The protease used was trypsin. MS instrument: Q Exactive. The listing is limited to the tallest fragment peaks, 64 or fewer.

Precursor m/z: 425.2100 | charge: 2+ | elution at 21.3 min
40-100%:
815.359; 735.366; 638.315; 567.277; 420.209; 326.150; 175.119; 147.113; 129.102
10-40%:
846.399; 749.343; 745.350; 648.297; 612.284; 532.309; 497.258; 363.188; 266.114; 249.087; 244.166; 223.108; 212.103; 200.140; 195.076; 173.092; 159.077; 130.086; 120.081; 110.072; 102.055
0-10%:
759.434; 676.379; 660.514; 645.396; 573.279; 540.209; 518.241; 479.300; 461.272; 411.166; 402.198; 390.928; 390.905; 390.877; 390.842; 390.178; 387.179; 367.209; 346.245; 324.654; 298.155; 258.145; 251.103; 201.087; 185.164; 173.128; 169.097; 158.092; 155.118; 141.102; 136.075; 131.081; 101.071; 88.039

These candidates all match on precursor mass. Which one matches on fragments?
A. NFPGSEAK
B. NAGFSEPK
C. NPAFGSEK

C

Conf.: 99%
Peak assignments: 102.055 [imm. E] | 120.081 [imm. F] | 129.102 [y1-H2O] | 130.086 [y1-NH3] | 147.113 [y1] | 195.076 [b2-NH3] | 212.103 [b2] | 258.145 [y2-H2O] | 266.114 [b3-NH3] | 363.188 [y3] | 402.198 [y4-H2O] | 420.209 [y4] | 567.277 [y5] | 638.315 [y6] | 735.366 [y7]